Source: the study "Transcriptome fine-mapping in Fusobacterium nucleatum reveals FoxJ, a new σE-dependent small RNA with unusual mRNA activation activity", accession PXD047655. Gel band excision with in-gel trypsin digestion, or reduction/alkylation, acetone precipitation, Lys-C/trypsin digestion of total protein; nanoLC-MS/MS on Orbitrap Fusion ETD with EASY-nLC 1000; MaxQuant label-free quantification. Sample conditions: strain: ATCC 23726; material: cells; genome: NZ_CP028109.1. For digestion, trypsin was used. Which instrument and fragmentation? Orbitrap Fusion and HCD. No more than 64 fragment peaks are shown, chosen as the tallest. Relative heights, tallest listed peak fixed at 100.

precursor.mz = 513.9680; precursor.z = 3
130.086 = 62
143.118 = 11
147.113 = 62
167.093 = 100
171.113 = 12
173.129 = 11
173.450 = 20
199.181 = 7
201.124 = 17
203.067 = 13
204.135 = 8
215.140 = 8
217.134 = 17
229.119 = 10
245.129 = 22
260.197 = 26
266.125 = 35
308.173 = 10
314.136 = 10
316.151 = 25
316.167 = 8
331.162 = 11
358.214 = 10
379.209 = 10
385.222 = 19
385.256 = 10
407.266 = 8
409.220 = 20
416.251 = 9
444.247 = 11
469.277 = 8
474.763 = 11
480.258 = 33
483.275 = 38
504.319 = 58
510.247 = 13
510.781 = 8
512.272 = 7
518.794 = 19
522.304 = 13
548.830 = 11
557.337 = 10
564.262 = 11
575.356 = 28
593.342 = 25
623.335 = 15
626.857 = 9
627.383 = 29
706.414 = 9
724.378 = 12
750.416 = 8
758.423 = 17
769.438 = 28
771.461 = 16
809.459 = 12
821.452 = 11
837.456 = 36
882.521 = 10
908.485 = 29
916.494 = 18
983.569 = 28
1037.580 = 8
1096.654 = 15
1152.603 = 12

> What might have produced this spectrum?
1) KSDIITLH(cam)APFIK (prob. 90%)

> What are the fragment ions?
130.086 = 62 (y1-NH3)
143.118 = 11 (none)
147.113 = 62 (y1)
167.093 = 100 (none)
171.113 = 12 (none)
173.129 = 11 (none)
173.450 = 20 (none)
199.181 = 7 (none)
201.124 = 17 (internal DI-CO)
203.067 = 13 (internal SD)
204.135 = 8 (y3++)
215.140 = 8 (internal IT)
217.134 = 17 (internal PF-CO)
229.119 = 10 (internal DI)
245.129 = 22 (internal PF)
260.197 = 26 (y2)
266.125 = 35 (internal H(cam)A)
308.173 = 10 (internal LH(cam))
314.136 = 10 (b3-NH3)
316.151 = 25 (internal SDI)
316.167 = 8 (internal APF)
331.162 = 11 (b3)
358.214 = 10 (internal PFI)
379.209 = 10 (internal LH(cam)A)
385.222 = 19 (y6++)
385.256 = 10 (none)
407.266 = 8 (y3)
409.220 = 20 (internal TLH(cam))
416.251 = 9 (a4)
444.247 = 11 (b4)
469.277 = 8 (none)
474.763 = 11 (b8-NH3++)
480.258 = 33 (internal TLH(cam)A)
483.275 = 38 (b8++)
504.319 = 58 (y4)
510.247 = 13 (internal H(cam)APF)
510.781 = 8 (none)
512.272 = 7 (none)
518.794 = 19 (b9++)
522.304 = 13 (internal ITLH(cam))
548.830 = 11 (y9++)
557.337 = 10 (none)
564.262 = 11 (none)
575.356 = 28 (y5)
593.342 = 25 (none)
623.335 = 15 (none)
626.857 = 9 (none)
627.383 = 29 (none)
706.414 = 9 (none)
724.378 = 12 (none)
750.416 = 8 (none)
758.423 = 17 (none)
769.438 = 28 (y6)
771.461 = 16 (b7)
809.459 = 12 (none)
821.452 = 11 (none)
837.456 = 36 (none)
882.521 = 10 (y7)
908.485 = 29 (none)
916.494 = 18 (none)
983.569 = 28 (y8)
1037.580 = 8 (none)
1096.654 = 15 (y9)
1152.603 = 12 (none)